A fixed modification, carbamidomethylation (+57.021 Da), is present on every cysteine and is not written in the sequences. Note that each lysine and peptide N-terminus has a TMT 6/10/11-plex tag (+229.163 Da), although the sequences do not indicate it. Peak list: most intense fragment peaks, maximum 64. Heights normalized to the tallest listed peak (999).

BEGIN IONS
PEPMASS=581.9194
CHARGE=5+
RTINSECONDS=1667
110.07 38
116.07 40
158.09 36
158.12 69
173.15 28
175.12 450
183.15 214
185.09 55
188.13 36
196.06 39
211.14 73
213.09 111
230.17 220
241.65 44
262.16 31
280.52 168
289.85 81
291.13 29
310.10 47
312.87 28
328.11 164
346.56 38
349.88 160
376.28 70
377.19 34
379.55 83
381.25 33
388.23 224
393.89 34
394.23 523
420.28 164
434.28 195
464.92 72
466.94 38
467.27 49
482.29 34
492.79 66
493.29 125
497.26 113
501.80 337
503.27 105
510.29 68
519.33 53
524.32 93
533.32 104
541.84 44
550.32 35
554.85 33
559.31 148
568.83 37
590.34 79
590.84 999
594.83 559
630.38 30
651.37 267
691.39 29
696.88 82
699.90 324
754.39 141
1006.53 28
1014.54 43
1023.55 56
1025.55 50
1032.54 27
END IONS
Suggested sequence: HE[Methyl]KPTDPDDPLADQNIKDR
P(correct): 80%
Precursor neutral mass: 2904.561 Da
Fragment assignments: 590.84 b6^2, 594.83 y8^2, 394.23 b6^3, 175.12 y1, 501.80 y6^2, 699.90 y10^2, 651.37 y9^2, 230.17 tag ion, 183.15 PL-CO internal, 434.28 b3^2, 328.11 DPD internal, 559.31 y7^2, 754.39 b9^2, 493.29 y6-NH3^2, 213.09 DP internal, 503.27 b9^3, 524.32 b5-H2O^2, 696.88 b8^2, 289.85 b3^3, 211.14 PL internal, 464.92 b8^3, 510.29 b2, 492.79 y6-H2O^2, 185.09 DP-CO internal, 467.27 y10^3 13C, 110.07 imm. H, 466.94 y10^3, 158.09 y1-NH3, 482.29 a2, 630.38 y3-NH3, 691.39 y10-NH3^2

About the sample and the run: The sample was obtained from Mus musculus. The protease here was trypsin. Recorded with HCD fragmentation (instrument: Q Exactive).